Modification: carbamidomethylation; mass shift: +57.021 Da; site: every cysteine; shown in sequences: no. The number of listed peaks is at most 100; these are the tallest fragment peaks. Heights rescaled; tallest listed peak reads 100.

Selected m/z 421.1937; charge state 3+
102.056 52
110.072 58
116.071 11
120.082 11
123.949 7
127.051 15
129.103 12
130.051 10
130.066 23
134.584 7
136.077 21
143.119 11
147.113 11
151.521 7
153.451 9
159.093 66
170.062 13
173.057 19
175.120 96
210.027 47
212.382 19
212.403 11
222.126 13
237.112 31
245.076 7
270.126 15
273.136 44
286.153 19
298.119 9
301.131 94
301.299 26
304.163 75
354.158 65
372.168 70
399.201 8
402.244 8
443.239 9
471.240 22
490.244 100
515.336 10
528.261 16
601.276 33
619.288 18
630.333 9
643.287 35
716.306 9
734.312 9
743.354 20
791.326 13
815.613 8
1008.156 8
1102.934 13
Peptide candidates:
1. HYAVGDEWER - near certain
Chemical formula: C56H76N16O18 | Precursor mass error: +5.5 ppm | Backbone bonds with an ion: 8 of 9 | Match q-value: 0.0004 | Protein match: Fibronectin (FN1, P02751) | Location: 2305-2314 | Termini: one end was not made by the enzyme | Order taken from the database: H1-Y2
Assigned peaks: [(102.056, "imm(E)"), (110.072, "imm(H)"), (136.077, "imm(Y)"), (159.093, "imm(W)"), (173.057, "internal-GD"), (175.120, "y1"), (237.112, "y3-NH3^2"), (245.076, "internal-DE"), (273.136, "a2"), (286.153, "y2-H2O"), (301.131, "b2"), (304.163, "y2"), (354.158, "b3-H2O"), (372.168, "b3"), (443.239, "a4"), (471.240, "b4"), (490.244, "y3"), (528.261, "b5"), (601.276, "y4-H2O"), (619.288, "y4"), (643.287, "b6"), (716.306, "y5-H2O"), (734.312, "y5")]

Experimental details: The sample derives from Homo sapiens. Conditions of this sample: material: explant culture medium; clinical group: normal (Collins grade 0-1); treatment: no treatment; time: pooled medium days 3-21; medium: low-glucose phenol red-free DMEM. The sample was digested using trypsin. Fragmentation: HCD; instrument: Q Exactive HF-X.